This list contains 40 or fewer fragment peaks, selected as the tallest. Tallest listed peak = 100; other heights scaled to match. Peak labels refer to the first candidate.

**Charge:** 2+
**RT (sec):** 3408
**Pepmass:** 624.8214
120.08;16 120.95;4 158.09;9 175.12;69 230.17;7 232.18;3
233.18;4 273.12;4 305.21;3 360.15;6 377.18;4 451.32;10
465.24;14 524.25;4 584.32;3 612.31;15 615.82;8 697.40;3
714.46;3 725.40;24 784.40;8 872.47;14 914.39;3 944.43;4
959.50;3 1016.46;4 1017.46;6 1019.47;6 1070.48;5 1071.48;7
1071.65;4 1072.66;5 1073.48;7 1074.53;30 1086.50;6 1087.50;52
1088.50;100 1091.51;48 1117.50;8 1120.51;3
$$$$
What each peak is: 120.08 imm. F; 158.09 y1-17; 175.12 y1; 273.12 y2-17; 305.21 whole tag; 360.15 y3-17; 377.18 y3; 465.24 b1; 524.25 y4; 584.32 a2; 612.31 b2; 615.82 p-18(2+); 697.40 a3; 725.40 b3; 784.40 y6; 872.47 b4; 959.50 b5; 1074.53 b6
Top hit: [TMTpro]-C[Carbamidomethyl]FLFSDR - almost certain, 99%
Molecular formula: C50[13C]7H86N12[15N]2O15S
Monoisotopic mass: 1247.6293 Da
Mass error: -0.9 ppm
Matched intensity: 44%
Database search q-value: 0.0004
From protein: Adenylosuccinate lyase (Adsl, P54822)
Protein positions: 27-33
Neutral mass: 1247.628 Da

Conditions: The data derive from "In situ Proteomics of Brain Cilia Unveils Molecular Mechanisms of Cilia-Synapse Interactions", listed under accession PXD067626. Organism(s): Mus musculus. Conditions of this sample: extract: streptavidin-enriched biotinylated proteins; fraction: fraction 9. Enzymatic digestion was performed using trypsin. Fragmentation method: HCD.